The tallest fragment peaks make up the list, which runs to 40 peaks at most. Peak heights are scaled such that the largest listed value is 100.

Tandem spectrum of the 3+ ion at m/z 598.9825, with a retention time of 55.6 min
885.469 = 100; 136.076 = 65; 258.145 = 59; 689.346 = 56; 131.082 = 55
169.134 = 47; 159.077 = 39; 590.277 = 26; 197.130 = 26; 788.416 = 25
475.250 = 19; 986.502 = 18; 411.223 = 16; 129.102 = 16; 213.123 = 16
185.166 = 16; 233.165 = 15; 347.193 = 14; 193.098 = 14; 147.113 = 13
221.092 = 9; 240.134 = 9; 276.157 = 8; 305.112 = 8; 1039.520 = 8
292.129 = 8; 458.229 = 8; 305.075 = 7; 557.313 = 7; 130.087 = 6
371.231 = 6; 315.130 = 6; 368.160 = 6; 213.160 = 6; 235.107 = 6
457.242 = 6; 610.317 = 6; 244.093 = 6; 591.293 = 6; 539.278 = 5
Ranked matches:
  SAVLFGYATPVVDQAEK (confidence 0.99)
Modifications: none
Mass error: +3.2 ppm
Explained intensity: 89%
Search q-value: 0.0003
Neutral mass: 1793.926 Da
Assigned peaks: 147.11: y1 | 276.16: y2 | 347.19: y3 | 475.25: y4 | 590.28: y5 | 689.35: y6 | 788.42: y7 | 885.47: y8 | 159.08: b2 | 258.15: b3 | 371.23: b4 | 129.10: y1-H2O | 130.09: y1-NH3 | 457.24: y4-H2O | 458.23: y4-NH3 | 240.13: b3-H2O | 557.31: b6-H2O | 131.08: a2 | 169.13: internal PV-CO | 185.17: internal VL-CO | 193.10: internal GY-CO | 197.13: internal PV | 213.16: internal VL | 221.09: internal GY | 235.11: internal YA | 244.09: internal DQ | 292.13: internal GYA | 315.13: internal DQA | 368.16: internal FGY | 411.22: internal PVVD | 610.32: internal PVVDQA | 136.08: immonium Y

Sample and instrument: Species of origin: Sordaria macrospora. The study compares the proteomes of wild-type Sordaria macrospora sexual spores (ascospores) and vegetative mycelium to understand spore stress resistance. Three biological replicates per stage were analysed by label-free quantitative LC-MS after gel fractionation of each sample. Digestion of the proteins employed trypsin. Acquisition details: instrument Q Exactive HF, fragmentation HCD.